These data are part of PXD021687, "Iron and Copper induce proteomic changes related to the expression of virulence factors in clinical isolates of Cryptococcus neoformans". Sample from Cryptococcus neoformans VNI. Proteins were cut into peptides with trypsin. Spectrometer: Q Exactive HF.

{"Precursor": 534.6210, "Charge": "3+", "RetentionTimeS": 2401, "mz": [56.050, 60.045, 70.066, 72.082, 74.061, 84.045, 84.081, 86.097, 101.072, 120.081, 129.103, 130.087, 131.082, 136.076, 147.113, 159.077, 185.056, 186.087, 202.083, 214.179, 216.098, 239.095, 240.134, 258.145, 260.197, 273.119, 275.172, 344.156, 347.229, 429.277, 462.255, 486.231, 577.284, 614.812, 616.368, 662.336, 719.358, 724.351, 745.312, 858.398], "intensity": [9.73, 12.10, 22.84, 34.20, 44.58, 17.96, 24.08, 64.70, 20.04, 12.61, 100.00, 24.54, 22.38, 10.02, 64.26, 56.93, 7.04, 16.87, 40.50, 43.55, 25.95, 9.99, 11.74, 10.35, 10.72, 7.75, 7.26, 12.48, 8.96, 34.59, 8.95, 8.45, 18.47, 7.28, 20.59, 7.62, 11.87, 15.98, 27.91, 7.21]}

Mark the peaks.
147.113 y1; 74.061 y1++; 275.172 y2; 616.368 y5; 429.277 y7++; 486.231 b4; 745.312 b7; 858.398 b8; 614.812 b11++; 129.103 y1-H2O; 130.087 y1-NH3; 258.145 y2-NH3; 60.045 S immonium; 72.082 V immonium; 84.045 E-H2O immonium; 84.081 K-NH3 immonium; 86.097 L/I immonium; 101.072 Q immonium

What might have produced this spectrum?
REAEGSDLKELVQK
Confidence: 99%
Looks chimeric with: TGGGAFDDSIK [z=2] - 159.077 b2; 216.098 b3; 260.197 y2; 273.119 b4; 344.156 b5; 347.229 y3; 462.255 y4; 577.284 y5; 724.351 y6